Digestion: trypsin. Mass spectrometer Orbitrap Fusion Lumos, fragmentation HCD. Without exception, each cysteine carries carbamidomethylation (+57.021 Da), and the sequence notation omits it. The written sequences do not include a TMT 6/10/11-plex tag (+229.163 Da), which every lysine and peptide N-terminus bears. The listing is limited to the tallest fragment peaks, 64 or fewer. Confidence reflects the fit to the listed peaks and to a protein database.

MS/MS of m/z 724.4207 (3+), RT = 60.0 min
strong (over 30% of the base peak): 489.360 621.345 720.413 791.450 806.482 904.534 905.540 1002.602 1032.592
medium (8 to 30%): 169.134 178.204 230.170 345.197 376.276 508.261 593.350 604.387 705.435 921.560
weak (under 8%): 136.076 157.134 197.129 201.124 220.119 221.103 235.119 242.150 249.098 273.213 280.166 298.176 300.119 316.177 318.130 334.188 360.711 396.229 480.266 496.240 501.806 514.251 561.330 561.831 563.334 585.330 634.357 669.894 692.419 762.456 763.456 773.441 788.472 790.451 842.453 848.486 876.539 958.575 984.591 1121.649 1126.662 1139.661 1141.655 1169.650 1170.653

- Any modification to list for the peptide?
  None.

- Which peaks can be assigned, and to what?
  376.276 y1 +K; 489.360 y2 +I; 604.387 y3 +D; 705.435 y4 +T; 806.482 y5 +T; 1002.602 y7 +PV; 501.806 y7++; 1139.661 y8 +H; 345.197 b1 +D; 508.261 b2 +Y; 621.345 b3 +I; 720.413 b4 +V; 791.450 b5 +A; 904.534 b6 +L; 1032.592 b7 +Q; 1169.650 b8 +H; 585.330 b8++; 788.472 y5-H2O; 984.591 y7-H2O; 1121.649 y8-H2O; 561.330 y8-H2O++; 773.441 b5-H2O; 480.266 a2; 593.350 a3; 692.419 a4; 763.456 a5; 876.539 a6; 1141.655 a8; 169.134 int. PV-CO; 197.129 int. PV; 201.124 int. VT; 235.119 int. HP; 242.150 int. LQ; 280.166 int. PVT-H2O; 298.176 int. PVT; 300.119 int. TTD-H2O; 318.130 int. TTD; 334.188 int. HPV; 514.251 int. PVTTD; 136.076 immonium Y; 230.170 intact tag; 561.831 y8-H2O++ 13C; 905.540 b6 13C; 1170.653 b8 13C

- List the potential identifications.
  1) DYIVALQHPVTTDIK: confident